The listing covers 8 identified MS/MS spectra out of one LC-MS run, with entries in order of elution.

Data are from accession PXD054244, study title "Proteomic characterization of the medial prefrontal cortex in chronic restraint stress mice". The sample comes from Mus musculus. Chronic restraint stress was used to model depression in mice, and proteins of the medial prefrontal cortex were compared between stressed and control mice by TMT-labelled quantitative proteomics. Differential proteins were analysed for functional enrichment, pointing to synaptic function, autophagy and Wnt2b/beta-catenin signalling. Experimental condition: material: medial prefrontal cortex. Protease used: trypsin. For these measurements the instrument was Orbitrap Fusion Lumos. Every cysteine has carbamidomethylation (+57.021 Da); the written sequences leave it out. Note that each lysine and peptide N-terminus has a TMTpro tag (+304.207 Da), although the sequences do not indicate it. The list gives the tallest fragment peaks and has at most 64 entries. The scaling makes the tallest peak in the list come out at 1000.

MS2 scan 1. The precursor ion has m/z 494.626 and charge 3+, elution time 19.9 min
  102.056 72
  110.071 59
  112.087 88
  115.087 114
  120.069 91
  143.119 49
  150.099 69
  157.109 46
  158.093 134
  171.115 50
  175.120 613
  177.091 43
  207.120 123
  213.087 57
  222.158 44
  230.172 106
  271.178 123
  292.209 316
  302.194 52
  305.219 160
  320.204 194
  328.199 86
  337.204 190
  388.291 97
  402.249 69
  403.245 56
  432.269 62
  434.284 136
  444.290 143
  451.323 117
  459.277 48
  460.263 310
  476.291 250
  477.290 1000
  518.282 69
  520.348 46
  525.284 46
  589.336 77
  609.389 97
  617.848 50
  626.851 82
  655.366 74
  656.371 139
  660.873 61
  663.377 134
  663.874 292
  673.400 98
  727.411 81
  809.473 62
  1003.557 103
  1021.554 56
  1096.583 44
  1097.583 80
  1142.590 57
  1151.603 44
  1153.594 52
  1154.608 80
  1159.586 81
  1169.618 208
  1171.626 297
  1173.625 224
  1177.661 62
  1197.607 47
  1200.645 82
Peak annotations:
y1+ +K 451.32
y3+ +SA 609.39
y5+ +AE 809.47
y7+ +PD 1021.55
b3+ +RPD 673.40
b3++ 337.20
b2-NH3++ 271.18
b3-NH3+ 656.37
b3-H2O++ 328.20
b4-NH3+ 727.41
imm. E 102.06
imm. R-NH3 112.09
intact tag 305.22
Putative IDs:
1) RPDAESAK 0.90
From protein: Nuclease EXOG, mitochondrial (Exog, Q8C163)
Precursor neutral mass: 1480.856 Da
Stretches of unproven order: P2-D3, A4-E5, S6-A7

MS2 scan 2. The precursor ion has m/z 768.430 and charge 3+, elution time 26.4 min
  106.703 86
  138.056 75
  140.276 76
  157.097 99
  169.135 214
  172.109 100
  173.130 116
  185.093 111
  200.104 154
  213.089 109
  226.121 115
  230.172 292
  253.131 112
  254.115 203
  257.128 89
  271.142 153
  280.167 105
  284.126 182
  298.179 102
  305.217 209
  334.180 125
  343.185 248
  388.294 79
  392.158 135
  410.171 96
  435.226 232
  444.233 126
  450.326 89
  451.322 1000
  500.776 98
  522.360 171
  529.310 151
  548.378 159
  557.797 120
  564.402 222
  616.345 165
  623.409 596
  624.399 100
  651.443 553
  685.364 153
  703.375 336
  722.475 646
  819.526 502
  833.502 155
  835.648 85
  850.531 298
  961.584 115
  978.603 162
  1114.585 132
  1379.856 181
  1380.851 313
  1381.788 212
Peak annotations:
y1+ +K 451.32
y2+ +A 522.36
y3+ +T 623.41
y4+ +V 722.48
y5+ +P 819.53
b2+ +SH 529.31
b3+ +S 616.35
b4+ +S 703.38
b6++ +PS 444.23
b7++ +L 500.78
b8+ +N 1114.59
b8++ 557.80
b4-H2O+ 685.36
b4-H2O++ 343.19
b6-H2O++ 435.23
internal SP-CO 157.10
internal SP 185.09
internal PD 213.09
internal PSL-H2O 280.17
internal PDA 284.13
internal PSL 298.18
intact tag 305.22
Putative IDs:
1) SHSSPSLNPDASPVTAK 0.90
From protein: PH and SEC7 domain-containing protein 3 (Psd3, Q2PFD7)
Precursor neutral mass: 2302.268 Da
Stretches of unproven order: S1-H2, P5-S6, P9-S12

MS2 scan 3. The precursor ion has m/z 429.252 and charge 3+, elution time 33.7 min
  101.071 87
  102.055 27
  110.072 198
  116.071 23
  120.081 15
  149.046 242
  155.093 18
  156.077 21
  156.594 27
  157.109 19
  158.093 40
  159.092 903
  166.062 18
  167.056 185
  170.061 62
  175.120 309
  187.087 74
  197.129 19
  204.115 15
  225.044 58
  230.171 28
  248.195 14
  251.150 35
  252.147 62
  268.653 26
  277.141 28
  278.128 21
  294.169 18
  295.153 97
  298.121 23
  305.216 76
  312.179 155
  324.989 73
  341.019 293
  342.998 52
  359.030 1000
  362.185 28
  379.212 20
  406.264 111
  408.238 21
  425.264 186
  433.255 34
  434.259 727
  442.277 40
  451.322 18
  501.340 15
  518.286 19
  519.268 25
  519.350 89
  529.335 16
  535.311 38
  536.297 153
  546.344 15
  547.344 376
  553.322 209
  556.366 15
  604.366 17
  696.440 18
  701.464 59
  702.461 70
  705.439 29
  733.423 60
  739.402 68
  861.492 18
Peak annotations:
y1+ +R 175.12
y2+ +H 312.18
y2++ 156.59
y3+ +I 425.26
y4+ +Q 553.32
y5+ +W 739.40
b1+ +E 434.26
b2+ +L 547.34
b3+ +W 733.42
b4+ +Q 861.49
y1-H2O+ 157.11
y1-NH3+ 158.09
y2-H2O+ 294.17
y2-NH3+ 295.15
y3-NH3+ 408.24
y4-H2O+ 535.31
y4-NH3+ 536.30
y4-NH3++ 268.65
b2-H2O+ 529.34
a1+ 406.26
a2+ 519.35
internal IH 251.15
internal QIH 379.21
imm. Q 101.07
imm. E 102.06
imm. H 110.07
imm. W 159.09
intact tag 305.22
Putative IDs:
1) ELWQIHR 0.99
From protein: Ribosomal protein S6 kinase delta-1 (Rps6kc1, Q8BLK9)
Precursor neutral mass: 1284.734 Da
Stretches of unproven order: none

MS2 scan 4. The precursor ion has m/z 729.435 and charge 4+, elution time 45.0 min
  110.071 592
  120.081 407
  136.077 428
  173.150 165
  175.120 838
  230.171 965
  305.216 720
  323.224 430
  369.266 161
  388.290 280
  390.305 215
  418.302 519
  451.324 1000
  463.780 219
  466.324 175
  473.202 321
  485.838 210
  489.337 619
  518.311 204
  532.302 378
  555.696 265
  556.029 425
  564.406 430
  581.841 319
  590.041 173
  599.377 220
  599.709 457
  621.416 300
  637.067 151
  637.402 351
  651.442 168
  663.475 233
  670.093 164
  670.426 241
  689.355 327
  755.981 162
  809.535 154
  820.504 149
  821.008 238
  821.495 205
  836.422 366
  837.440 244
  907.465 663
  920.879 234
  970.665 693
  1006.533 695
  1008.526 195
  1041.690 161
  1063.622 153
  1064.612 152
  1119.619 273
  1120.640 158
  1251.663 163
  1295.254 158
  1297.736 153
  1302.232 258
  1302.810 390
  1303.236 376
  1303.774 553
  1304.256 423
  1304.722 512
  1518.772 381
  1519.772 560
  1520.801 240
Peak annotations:
y1+ +R 175.12
y6+ 689.36
y7+ +F 836.42
y8+ +A 907.47
y9+ +V 1006.53
y10+ +I 1119.62
y14+ 1518.77
b1++ +K 369.27
b4+++ +INK 466.32
b7+++ +PGN 555.70
b8+++ +M 599.38
b9+++ +I 637.07
b10+++ +V 670.09
imm. F 120.08
intact tag 305.22
b7+++ isotope 556.03
b8+++ isotope 599.71
b10+++ isotope 670.43
y14+ isotope 1519.77
Putative IDs:
1) KINKPGNMIVAFSNLAER 0.99
From protein: Ubiquitin conjugation factor E4 A (Ube4a, E9Q735)
Precursor neutral mass: 2913.711 Da
Stretches of unproven order: I2-K4, P5-N7, S13-E17

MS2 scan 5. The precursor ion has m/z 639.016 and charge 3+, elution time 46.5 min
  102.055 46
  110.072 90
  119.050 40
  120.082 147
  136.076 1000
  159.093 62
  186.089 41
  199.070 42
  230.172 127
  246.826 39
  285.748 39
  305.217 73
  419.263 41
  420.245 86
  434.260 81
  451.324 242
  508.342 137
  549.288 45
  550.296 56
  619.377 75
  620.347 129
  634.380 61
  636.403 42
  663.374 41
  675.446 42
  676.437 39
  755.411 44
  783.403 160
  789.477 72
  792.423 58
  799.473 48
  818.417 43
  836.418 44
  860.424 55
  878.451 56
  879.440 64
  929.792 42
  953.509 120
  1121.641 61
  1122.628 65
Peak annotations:
y1+ +K 451.32
y2+ +G 508.34
y3+ +Q 636.40
y4+ +Y 799.47
b1+ +E 434.26
b2+ +W 620.35
b3+ +Y 783.40
b5+ +IG 953.51
y3-NH3+ 619.38
a3+ 755.41
internal QG 186.09
imm. E 102.06
imm. Y 136.08
imm. W 159.09
intact tag 305.22
Putative IDs:
1) EWYIGYYQGK 0.99
From protein: SH3 domain-binding protein 4 (Sh3bp4, Q921I6)
Precursor neutral mass: 1914.026 Da
Stretches of unproven order: I4-G5

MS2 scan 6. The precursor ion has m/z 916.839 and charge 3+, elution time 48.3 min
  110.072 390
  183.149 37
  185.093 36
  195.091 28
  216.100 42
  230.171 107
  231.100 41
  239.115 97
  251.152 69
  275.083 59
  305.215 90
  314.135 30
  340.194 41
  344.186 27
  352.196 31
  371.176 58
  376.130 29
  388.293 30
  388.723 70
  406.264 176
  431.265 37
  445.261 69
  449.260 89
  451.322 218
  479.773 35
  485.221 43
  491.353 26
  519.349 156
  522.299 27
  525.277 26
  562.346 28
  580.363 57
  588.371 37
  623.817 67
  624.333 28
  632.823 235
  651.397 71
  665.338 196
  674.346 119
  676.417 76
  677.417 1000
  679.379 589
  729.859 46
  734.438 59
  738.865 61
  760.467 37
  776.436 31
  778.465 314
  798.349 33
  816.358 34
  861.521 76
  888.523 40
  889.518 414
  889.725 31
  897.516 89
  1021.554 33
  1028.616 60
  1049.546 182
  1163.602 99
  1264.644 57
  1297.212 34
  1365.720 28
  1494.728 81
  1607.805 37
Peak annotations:
y1+ +K 451.32
y2+ +E 580.36
y3+ +P 677.42
y4+ +T 778.47
y6+ +LH 1028.62
b1+ +T 406.26
b2+ +I 519.35
b3+ +C 679.38
b4+ +P 776.44
b5+ +L 889.52
b6+ +C 1049.55
b7+ +N 1163.60
b8+ +T 1264.64
b10+ +TE 1494.73
b11+ +L 1607.81
y2-H2O+ 562.35
y4-H2O+ 760.47
y5-H2O+ 897.52
y5-H2O++ 449.26
a2+ 491.35
a5+ 861.52
a6+ 1021.55
internal NT 216.10
internal TE 231.10
internal HT 239.12
internal LH 251.15
internal CN 275.08
internal ICP 371.18
internal CNT 376.13
internal PLCN 485.22
imm. H 110.07
intact tag 305.22
Putative IDs:
1) TICPLCNTTELLLHTPEK 0.99
From protein: Protein piccolo (Pclo, Q9QYX7)
Precursor neutral mass: 2747.495 Da
Stretches of unproven order: T9-E10, L13-H14

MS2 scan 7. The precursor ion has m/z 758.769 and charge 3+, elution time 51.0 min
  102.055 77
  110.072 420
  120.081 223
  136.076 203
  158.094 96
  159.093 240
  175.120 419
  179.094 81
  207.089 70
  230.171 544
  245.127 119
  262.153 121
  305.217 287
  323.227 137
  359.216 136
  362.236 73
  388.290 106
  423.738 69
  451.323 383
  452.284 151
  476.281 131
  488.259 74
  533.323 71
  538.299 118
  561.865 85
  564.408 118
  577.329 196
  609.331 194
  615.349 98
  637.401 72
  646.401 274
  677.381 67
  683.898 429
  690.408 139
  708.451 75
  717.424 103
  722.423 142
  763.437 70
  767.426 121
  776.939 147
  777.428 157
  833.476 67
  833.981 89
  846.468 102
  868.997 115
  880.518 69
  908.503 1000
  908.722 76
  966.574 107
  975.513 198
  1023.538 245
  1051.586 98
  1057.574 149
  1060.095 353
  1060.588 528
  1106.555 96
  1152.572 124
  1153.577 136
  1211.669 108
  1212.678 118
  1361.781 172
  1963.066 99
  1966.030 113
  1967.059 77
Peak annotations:
y1+ +R 175.12
y2+ +S 262.15
y4+ +YI 538.30
y5+ +A 609.33
y6+ +I 722.42
y7+ +W 908.50
y8+ +D 1023.54
y9+ +E 1152.57
b1+ +G 362.24
b2+ +N 476.28
b3+ +T 577.33
b4+ +L 690.41
b5++ +K 561.87
b7++ +ED 683.90
b8++ +W 776.94
b9++ +I 833.48
b10++ +A 869.00
y1-NH3+ 158.09
y2-NH3+ 245.13
internal KED 677.38
imm. E 102.06
imm. Y 136.08
imm. W 159.09
intact tag 305.22
b9++ isotope 833.98
y9+ isotope 1153.58
Putative IDs:
1) GNTLKEDWIAYISR 0.99
Precursor neutral mass: 2273.285 Da
Stretches of unproven order: Y11-I12
Further peaks fit a co-eluting peptide: NVQAEEMVEFSSGLK [z=3] - y1+ 451.32, y2+ 564.41, b4+ 717.42, b5+ 846.47, b6+ 975.51, b7+ 1106.56

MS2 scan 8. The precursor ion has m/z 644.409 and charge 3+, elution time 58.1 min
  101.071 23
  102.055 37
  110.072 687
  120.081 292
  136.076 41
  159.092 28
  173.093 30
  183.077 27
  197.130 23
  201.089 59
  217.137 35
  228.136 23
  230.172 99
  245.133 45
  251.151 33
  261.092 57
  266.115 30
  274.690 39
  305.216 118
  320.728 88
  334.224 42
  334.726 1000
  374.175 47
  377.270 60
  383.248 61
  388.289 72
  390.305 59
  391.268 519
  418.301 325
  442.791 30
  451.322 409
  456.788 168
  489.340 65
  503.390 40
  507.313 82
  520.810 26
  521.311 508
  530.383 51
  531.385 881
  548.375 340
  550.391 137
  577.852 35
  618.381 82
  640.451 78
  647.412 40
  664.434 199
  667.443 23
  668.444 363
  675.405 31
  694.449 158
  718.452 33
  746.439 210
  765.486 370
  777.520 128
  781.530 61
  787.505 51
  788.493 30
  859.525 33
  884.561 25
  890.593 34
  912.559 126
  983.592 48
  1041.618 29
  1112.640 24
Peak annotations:
y1+ +K 451.32
y2+ +V 550.39
y3+ +N 664.43
y4+ +L 777.52
b1+ +L 418.30
b2+ +L 531.39
b3+ +H 668.44
b3++ 334.73
b4+ +L 781.53
b4++ 391.27
b5++ +M 456.79
b6+ +E 1041.62
b6++ 521.31
b7++ +I 577.85
y3-NH3+ 647.41
a1+ 390.31
a2+ 503.39
a3+ 640.45
internal LM-CO 217.14
internal LN 228.14
internal LM 245.13
internal LH 251.15
internal ME 261.09
internal LME 374.18
imm. E 102.06
imm. H 110.07
intact tag 305.22
Putative IDs:
1) LLHLMEILNVK 0.99
From protein: Protein IMPACT (Impact, O55091)
Precursor neutral mass: 1930.205 Da
Stretches of unproven order: none